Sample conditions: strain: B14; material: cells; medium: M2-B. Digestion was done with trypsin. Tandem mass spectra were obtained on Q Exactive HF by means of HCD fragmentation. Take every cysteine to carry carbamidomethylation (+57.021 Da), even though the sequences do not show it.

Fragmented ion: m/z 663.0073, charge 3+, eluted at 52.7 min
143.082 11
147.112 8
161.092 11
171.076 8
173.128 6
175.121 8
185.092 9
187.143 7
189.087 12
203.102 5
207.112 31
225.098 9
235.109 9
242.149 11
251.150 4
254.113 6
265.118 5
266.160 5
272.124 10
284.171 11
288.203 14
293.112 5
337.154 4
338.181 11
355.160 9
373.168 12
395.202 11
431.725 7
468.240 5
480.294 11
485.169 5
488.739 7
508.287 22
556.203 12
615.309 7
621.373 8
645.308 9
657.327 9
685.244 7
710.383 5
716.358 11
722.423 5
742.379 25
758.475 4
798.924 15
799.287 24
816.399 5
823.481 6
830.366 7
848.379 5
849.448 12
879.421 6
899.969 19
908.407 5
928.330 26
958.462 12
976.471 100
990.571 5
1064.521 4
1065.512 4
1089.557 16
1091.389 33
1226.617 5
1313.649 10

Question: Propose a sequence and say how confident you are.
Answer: STTTLGISHLPYTTTEHK
How sure: high

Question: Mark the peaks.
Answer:
m/z 147.112: y1
m/z 161.092: a2
m/z 171.076: b2-18
m/z 185.092: TT-18 internal
m/z 189.087: b2
m/z 203.102: TT internal
m/z 207.112: y3(2+)
m/z 225.098: SH internal
m/z 251.150: HL internal
m/z 265.118: YT internal
m/z 266.160: y2-18
m/z 272.124: b3-18
m/z 284.171: y2
m/z 338.181: ISH internal
m/z 373.168: b4-18
m/z 395.202: y3-18
m/z 488.739: y8(2+)
m/z 615.309: y5
m/z 657.327: y11(2+)
m/z 716.358: y6
m/z 742.379: y13(2+)
m/z 798.924: y14(2+)
m/z 849.448: y15(2+)
m/z 879.421: y7
m/z 899.969: y16(2+)
m/z 958.462: y8-18
m/z 976.471: y8
m/z 1089.557: y9
m/z 1226.617: y10
m/z 1313.649: y11

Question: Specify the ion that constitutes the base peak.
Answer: The peak at m/z 976.471 is y8: the last 8 residues (PYTTTEHK), charge 1+.